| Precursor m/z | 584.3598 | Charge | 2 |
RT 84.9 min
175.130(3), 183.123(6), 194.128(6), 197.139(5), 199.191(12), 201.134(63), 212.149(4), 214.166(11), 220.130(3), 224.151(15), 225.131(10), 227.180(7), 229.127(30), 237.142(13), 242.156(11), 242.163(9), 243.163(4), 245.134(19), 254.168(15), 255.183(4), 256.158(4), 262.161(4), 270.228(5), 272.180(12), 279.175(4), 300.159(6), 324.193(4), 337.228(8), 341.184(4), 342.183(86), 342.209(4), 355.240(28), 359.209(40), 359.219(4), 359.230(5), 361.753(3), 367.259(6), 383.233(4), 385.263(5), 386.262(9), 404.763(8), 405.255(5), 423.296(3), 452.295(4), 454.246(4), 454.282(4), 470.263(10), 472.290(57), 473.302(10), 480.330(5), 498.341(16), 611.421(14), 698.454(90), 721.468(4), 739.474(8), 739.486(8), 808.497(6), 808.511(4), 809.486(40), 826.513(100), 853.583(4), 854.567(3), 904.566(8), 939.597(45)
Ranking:
* DLLQLLLPRS, probability 99%
Chemical formula: C53H94N14O15
Calculated monoisotopic mass: 1166.7023 Da
Matched intensity: 53%
Backbone bonds with an ion: 5 of 9
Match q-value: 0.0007
Peaks accounted for:
175.130(3) n/a, 183.123(6) n/a, 194.128(6) n/a, 197.139(5) n/a, 199.191(12) n/a, 201.134(63) n/a, 212.149(4) n/a, 214.166(11) n/a, 220.130(3) n/a, 224.151(15) n/a, 225.131(10) n/a, 227.180(7) n/a, 229.127(30) n/a, 237.142(13) n/a, 242.156(11) n/a, 242.163(9) n/a, 243.163(4) n/a, 245.134(19) n/a, 254.168(15) n/a, 255.183(4) n/a, 256.158(4) n/a, 262.161(4) n/a, 270.228(5) n/a, 272.180(12) n/a, 279.175(4) n/a, 300.159(6) n/a, 324.193(4) b3-H2O, 337.228(8) n/a, 341.184(4) n/a, 342.183(86) y3-NH3, 342.209(4) b3, 355.240(28) n/a, 359.209(40) y3, 359.219(4) n/a, 359.230(5) n/a, 361.753(3) n/a, 367.259(6) n/a, 383.233(4) n/a, 385.263(5) n/a, 386.262(9) n/a, 404.763(8) y7-H2O²⁺, 405.255(5) y7-NH3²⁺, 423.296(3) n/a, 452.295(4) n/a, 454.246(4) n/a, 454.282(4) y4-H2O, 470.263(10) b4, 472.290(57) y4, 473.302(10) n/a, 480.330(5) LLPR internal, 498.341(16) n/a, 611.421(14) n/a, 698.454(90) y6, 721.468(4) n/a, 739.474(8) n/a, 739.486(8) n/a, 808.497(6) n/a, 808.511(4) y7-H2O, 809.486(40) y7-NH3, 826.513(100) y7, 853.583(4) n/a, 854.567(3) n/a, 904.566(8) n/a, 939.597(45) y8

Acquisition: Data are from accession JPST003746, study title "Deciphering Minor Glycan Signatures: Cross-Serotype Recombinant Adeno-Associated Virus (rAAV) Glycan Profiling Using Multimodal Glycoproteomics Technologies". Sample details: organism: adeno-associated virus (recombinant vector); strain: AAV serotype 5; material: purified recombinant AAV vector preparation. Digestion was done with Asp-N. Recorded on timsTOF fleX MALDI-2.